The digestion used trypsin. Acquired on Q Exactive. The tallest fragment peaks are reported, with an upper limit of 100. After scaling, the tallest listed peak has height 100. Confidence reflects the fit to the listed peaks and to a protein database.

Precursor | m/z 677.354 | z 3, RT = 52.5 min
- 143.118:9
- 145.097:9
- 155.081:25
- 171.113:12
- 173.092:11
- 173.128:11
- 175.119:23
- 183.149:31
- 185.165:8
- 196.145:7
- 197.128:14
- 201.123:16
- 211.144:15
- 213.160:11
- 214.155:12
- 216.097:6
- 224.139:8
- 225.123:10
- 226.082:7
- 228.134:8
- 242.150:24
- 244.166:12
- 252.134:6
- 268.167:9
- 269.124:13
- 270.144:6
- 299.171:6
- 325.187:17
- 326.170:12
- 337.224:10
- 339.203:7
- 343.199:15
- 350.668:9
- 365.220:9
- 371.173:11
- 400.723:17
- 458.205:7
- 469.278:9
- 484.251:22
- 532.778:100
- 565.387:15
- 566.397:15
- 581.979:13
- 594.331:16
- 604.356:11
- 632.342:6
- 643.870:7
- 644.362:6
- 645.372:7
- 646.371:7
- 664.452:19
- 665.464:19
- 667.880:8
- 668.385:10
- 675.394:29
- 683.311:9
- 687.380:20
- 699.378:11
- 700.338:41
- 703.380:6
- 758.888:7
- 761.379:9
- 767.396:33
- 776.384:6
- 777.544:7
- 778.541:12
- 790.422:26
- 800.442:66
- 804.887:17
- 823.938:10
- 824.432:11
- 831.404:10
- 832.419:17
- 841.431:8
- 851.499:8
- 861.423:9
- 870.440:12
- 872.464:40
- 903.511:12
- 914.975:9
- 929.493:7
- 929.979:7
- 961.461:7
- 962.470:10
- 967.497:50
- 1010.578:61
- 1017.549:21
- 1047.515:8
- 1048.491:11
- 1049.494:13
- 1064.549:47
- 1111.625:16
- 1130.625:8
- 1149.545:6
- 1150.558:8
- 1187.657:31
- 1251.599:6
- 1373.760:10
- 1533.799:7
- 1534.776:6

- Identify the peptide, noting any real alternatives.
  ATNPLC[Carbamidomethyl]SVGLNLDAGRFPK (99%)

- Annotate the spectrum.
  - y2+, 244.17
- y5+, 604.36
- y6+, 675.39
- y7+, 790.42
- y8+, 903.51
- y9+, 1017.55
- y10+, 1130.63
- y11+, 1187.66
- y11++, 594.33
- y12++, 643.87
- y13+, 1373.76
- y13++, 687.38
- y14+, 1533.80
- y14++, 767.40
- y15++, 823.94
- y16++, 872.46
- y16+++, 581.98
- y17++, 929.49
- b2+, 173.09
- y14-NH3++, 758.89
- b2-H2O+, 155.08
- b3-H2O+, 269.12
- a2+, 145.10
- internal NPL, 325.19
- internal PLC[Carbamidomethyl], 371.17
- internal PLC[Carbamidomethyl]S, 458.21
- y15++ 13C, 824.43
Probable second peptide in the scan: VAVQALTVSVPPGLPQNGER (3+, m/z 678.05): b2+ 171.11, y1+ 175.12, b5+ 469.28, y6+ 700.34, y8+ 870.44, y9+ 967.50, y10+ 1064.55